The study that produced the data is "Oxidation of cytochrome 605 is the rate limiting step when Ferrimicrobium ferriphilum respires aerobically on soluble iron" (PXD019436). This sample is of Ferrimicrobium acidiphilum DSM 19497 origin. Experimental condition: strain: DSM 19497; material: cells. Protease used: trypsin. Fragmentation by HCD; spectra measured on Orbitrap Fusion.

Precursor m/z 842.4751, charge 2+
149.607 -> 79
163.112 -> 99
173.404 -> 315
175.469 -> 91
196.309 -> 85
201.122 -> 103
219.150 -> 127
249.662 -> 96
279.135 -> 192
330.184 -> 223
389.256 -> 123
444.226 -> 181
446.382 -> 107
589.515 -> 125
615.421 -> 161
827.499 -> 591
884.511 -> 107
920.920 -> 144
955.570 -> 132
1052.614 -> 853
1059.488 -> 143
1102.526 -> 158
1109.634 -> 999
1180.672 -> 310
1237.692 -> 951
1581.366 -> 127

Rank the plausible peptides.
ISFVGAGPGAPDLITLR (0.99)

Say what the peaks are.
mz,ion
201.122,b2+
330.184,b3-H2O+
615.421,y5+
827.499,y7+
1052.614,y10+
1109.634,y11+
1180.672,y12+
1237.692,y13+

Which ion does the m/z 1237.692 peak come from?
That's y13+ at m/z 1237.692, in other words the last 13 residues (GAGPGAPDLITLR), charge 1+.

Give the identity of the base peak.
m/z 1109.634: y11+, the last 11 residues (GPGAPDLITLR), charge 1+.

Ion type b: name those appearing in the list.
b2.

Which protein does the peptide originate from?
Precorrin-4 C(11)-methyltransferase (cobM, A0A0D8FXM2), residues 4 to 20.